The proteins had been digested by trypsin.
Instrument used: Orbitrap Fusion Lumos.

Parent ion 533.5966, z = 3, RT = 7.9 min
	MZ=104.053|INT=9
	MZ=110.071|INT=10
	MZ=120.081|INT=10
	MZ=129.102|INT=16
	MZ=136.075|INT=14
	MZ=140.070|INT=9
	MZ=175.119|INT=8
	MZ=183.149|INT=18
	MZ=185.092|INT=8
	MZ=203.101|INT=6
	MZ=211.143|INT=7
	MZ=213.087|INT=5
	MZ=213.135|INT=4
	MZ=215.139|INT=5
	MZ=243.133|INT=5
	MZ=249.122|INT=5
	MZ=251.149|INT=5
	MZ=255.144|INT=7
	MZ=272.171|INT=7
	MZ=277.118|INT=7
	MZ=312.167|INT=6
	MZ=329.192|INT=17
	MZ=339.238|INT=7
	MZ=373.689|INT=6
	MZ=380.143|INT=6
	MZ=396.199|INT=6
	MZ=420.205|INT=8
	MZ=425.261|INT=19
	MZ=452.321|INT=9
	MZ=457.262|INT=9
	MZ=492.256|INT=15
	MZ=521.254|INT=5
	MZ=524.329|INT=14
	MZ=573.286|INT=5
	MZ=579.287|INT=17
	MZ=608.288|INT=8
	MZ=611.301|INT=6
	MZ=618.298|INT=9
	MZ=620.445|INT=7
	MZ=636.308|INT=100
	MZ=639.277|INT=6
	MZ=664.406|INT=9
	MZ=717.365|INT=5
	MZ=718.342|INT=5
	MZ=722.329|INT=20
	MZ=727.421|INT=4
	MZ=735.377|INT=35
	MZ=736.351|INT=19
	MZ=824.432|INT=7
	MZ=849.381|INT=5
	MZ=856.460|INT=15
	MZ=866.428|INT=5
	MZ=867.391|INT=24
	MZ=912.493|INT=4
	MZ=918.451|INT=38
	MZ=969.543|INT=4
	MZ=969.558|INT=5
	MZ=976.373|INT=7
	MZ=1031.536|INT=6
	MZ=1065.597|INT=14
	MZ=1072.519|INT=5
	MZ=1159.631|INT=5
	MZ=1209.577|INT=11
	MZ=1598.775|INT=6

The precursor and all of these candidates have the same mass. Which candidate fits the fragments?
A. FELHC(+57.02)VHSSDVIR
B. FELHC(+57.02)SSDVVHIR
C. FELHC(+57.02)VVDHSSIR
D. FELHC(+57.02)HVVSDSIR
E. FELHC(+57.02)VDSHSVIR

Answer: B

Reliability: 99%
Annotated peaks:
ion	m/z
H immonium	110.071
F immonium	120.081
y1	175.119
y3++	213.135
a2	249.122
b2	277.118
y3	425.261
y4	524.329
y8	912.493
b8	976.373
y9	1072.519
y10	1209.577
precursor	1598.775